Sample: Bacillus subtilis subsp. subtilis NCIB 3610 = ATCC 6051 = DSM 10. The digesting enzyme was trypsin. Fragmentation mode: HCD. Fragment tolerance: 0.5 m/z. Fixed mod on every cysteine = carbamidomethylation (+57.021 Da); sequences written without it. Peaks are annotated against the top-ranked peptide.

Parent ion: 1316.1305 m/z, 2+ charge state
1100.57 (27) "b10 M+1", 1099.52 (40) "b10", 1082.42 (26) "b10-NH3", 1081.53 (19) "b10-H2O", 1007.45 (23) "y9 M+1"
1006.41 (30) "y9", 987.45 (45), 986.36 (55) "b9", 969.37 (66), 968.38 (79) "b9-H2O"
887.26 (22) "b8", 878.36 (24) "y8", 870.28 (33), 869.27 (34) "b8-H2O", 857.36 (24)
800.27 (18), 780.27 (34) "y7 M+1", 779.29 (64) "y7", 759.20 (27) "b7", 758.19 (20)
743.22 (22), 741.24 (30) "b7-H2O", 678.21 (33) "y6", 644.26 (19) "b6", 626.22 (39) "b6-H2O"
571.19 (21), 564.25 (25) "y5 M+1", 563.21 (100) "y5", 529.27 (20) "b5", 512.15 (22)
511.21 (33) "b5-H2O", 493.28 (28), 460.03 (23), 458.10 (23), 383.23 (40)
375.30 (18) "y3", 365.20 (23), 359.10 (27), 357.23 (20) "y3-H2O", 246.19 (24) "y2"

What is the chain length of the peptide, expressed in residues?
24 residues long.

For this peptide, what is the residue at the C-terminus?
Lysine, i.e. K.

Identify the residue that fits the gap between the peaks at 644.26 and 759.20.
It works out to 114.94, which fits aspartate (D) (residue mass 115.03).

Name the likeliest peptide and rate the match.
EGLTQDDQVILNPSDQVTDGMEVK (0.99)

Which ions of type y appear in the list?
y2, y3, y5, y6, y7, y8 and y9.

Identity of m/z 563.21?
Ion y5 is the peak at m/z 563.21: the last 5 residues (GMEVK), charge 1+.